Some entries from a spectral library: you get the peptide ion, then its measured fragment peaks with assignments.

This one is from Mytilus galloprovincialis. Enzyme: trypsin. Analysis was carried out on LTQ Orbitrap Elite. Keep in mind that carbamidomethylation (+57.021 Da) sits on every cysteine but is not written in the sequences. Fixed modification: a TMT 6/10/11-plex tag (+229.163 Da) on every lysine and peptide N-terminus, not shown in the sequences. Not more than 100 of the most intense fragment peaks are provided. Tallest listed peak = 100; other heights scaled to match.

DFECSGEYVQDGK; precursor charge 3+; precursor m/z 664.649
	101.07 7% <immonium Q>
	102.05 12% <immonium E>
	119.05 6%
	120.08 6% <immonium F>
	133.04 8% <immonium C(cam)>
	136.07 100% <immonium Y>
	141.10 4%
	159.08 4% <internal GE-CO>
	169.13 4%
	170.04 6%
	172.11 4%
	175.12 6%
	181.06 5%
	183.15 5%
	184.07 5%
	185.16 4%
	187.07 8% <internal GE>
	188.16 3%
	199.14 4%
	202.08 11%
	204.13 6%
	207.11 14%
	209.13 5%
	227.06 3%
	228.13 5% <internal VQ>
	229.09 4%
	230.08 32%
	230.17 53% <intact tag>
	235.11 10%
	235.14 8%
	247.11 3%
	251.25 46%
	253.24 42%
	253.25 43%
	254.15 4%
	255.25 55%
	255.26 41%
	257.25 31%
	257.27 28%
	259.26 37%
	259.27 27%
	265.12 4%
	273.21 4%
	274.10 5% <internal SGE>
	275.17 12%
	284.25 3%
	329.69 6% <y4-H2O²⁺>
	342.17 3%
	343.16 10% <internal VQD>
	345.20 26% <b1>
	348.19 4%
	376.27 22% <y1>
	380.18 4%
	393.25 5%
	433.29 64% <y2>
	463.31 4%
	464.27 9% <a2>
	465.21 3%
	489.30 3%
	492.26 33% <b2>
	527.80 3%
	546.32 6%
	548.32 62% <y3>
	591.36 4%
	593.31 14% <a3>
	600.35 6%
	621.30 46% <b3>
	658.37 3% <y4-H2O>
	659.35 28% <y4-NH3>
	676.38 44% <y4>
	690.33 7%
	753.34 13% <a4>
	775.44 5% <y5>
	781.34 35% <b4>
	790.92 4%
	834.38 3%
	840.37 10% <a5>
	868.37 21% <b5>
	868.57 3%
	887.49 5%
	892.45 3%
	897.39 9% <a6>
	925.39 55% <b6>
	939.91 4%
	975.28 3%
	1010.43 3%
	1026.43 52% <a7>
	1054.43 77% <b7>
	1066.67 5%
	1108.38 4%
	1179.98 3%
	1189.49 4%
	1217.49 4% <b8>
	1295.84 4%
	1313.44 3%
	1376.14 5%
	1429.33 5%
	1435.45 4%
	1440.73 5%
	1558.65 6%
Certainty: 0.99

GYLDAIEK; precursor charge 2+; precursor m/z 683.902
	110.07 2%
	120.08 12%
	136.08 22% <immonium Y>
	146.10 42%
	173.13 10%
	173.15 3%
	175.12 4%
	185.09 4%
	186.15 4%
	188.16 4%
	189.14 6%
	201.12 6%
	212.07 3%
	213.09 12%
	217.13 83%
	229.09 4%
	230.17 62% <intact tag>
	233.09 2%
	245.13 35%
	251.10 7%
	251.25 56%
	253.24 50%
	253.25 100%
	255.25 58%
	255.26 44%
	257.25 45%
	259.20 3% <a1>
	259.26 56%
	259.27 24%
	261.27 47%
	278.11 3%
	287.19 9% <b1>
	288.17 9%
	304.13 2%
	310.81 2%
	313.24 2%
	327.17 2%
	330.27 4%
	331.25 3%
	334.14 2%
	348.15 2%
	351.31 3%
	357.15 3%
	360.16 80%
	375.13 3%
	376.28 81% <y1>
	386.26 6%
	420.15 3%
	422.26 7% <a2>
	450.25 10% <b2>
	477.21 2%
	489.36 34%
	495.12 2%
	495.22 6%
	499.35 8%
	505.32 11% <y2>
	507.18 3%
	535.34 3% <a3>
	554.76 2%
	599.40 3%
	600.39 8% <y3-H2O>
	617.42 14%
	618.40 4% <y3>
	671.87 2%
	678.36 31% <b4>
	689.44 10% <y4>
	714.43 2%
	721.40 6%
	731.46 19%
	732.40 5%
	742.43 3%
	749.40 15% <b5>
	767.46 2%
	796.40 5%
	803.44 3%
	804.46 8% <y5>
	808.77 2%
	811.44 5%
	828.47 5%
	845.50 13%
	856.46 3%
	862.48 7% <b6>
	916.86 2%
	917.55 2% <y6>
	956.01 2%
	991.52 6% <b7>
	1008.55 6%
	1106.55 3%
	1123.57 6%
	1138.63 3%
	1208.65 7%
	1209.67 11%
	1210.65 5%
	1212.68 18%
	1215.47 2%
	1230.79 2%
	1293.56 3%
	1354.59 3%
	1366.80 29% <precursor>
	1371.91 3%
Certainty: 0.99

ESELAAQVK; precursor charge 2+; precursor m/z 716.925
	101.07 2% <immonium Q>
	102.05 2% <immonium E>
	120.08 4%
	132.14 2%
	133.04 2%
	136.08 6%
	173.15 5%
	175.12 5%
	176.16 3%
	186.15 7%
	188.16 7%
	200.10 4%
	217.08 5%
	222.16 2%
	227.10 2%
	229.17 1%
	230.17 79% <intact tag>
	235.11 1%
	248.18 2%
	251.25 85%
	253.24 82%
	253.25 100%
	255.25 82%
	255.26 80%
	257.26 67%
	259.26 70%
	259.27 47%
	261.27 67%
	271.14 2% <internal AAQ>
	273.21 2%
	295.20 2%
	309.24 2%
	312.16 2% <internal SEL-H2O>
	321.23 2%
	330.17 3% <internal SEL>
	330.27 2%
	331.22 18% <a1>
	331.25 2%
	345.20 6%
	349.30 5%
	357.21 2%
	359.21 21% <b1>
	376.28 27% <y1>
	401.20 1% <internal SELA>
	418.25 7% <a2>
	446.24 13% <b2>
	475.34 18% <y2>
	492.27 4%
	519.32 2%
	539.04 1%
	547.29 23% <a3>
	557.28 2% <b3-H2O>
	574.28 3%
	575.29 48% <b3>
	585.39 2% <y3-H2O>
	586.37 3% <y3-NH3>
	589.40 2%
	593.31 3%
	603.40 13% <y3>
	621.31 4%
	660.38 13% <a4>
	662.34 1%
	674.44 16% <y4>
	687.39 2%
	688.37 39% <b4>
	731.41 5% <a5>
	745.48 12% <y5>
	759.41 43% <b5>
	764.66 2%
	781.33 3%
	783.37 1%
	789.53 1%
	802.45 5% <a6>
	820.06 1%
	830.45 29% <b6>
	847.47 8%
	858.56 5% <y6>
	858.76 2%
	902.89 1%
	908.48 1%
	930.51 7% <a7>
	933.24 1%
	958.51 25% <b7>
	981.20 1%
	1054.43 2%
	1057.57 6% <b8>
	1074.64 6% <y8>
	1106.58 1%
	1192.20 1%
	1203.66 4%
	1250.04 2%
	1260.70 3%
	1274.72 6%
	1275.72 21%
	1277.72 18%
	1277.88 1%
	1279.71 5%
	1323.77 2%
	1416.54 2%
	1432.84 14% <precursor>
Certainty: 0.99